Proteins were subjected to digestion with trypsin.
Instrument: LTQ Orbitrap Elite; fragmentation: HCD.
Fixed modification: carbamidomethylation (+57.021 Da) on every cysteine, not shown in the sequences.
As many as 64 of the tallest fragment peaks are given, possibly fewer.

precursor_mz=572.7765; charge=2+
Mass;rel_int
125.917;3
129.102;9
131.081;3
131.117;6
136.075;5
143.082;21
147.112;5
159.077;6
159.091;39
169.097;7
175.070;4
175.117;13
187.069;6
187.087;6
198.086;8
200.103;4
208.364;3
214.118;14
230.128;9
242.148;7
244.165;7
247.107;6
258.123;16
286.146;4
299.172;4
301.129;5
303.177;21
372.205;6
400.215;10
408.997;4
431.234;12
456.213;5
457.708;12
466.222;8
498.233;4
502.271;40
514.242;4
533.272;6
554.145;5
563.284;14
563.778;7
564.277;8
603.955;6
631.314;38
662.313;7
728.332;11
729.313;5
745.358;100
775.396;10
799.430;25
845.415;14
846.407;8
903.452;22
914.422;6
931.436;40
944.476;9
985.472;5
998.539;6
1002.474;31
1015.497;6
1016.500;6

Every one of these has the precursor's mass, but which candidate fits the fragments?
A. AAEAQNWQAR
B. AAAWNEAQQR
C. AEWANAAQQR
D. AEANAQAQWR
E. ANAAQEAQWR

B
Matched b and y ions per candidate: 3 for A, 12 for B, 5 for C, 2 for D and 2 for E.

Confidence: very strong
Ion assignments: 143.082 (b2), 159.091 (imm. W), 175.117 (y1), 200.103 (internal AQ), 214.118 (b3), 230.128 (internal AW-CO), 258.123 (internal AW), 301.129 (internal WN), 303.177 (y2), 431.234 (y3), 457.708 (y7-NH3^2), 466.222 (y7^2), 502.271 (y4), 514.242 (b5), 631.314 (y5), 728.332 (y6-NH3), 745.358 (y6), 931.436 (y7), 1002.474 (y8)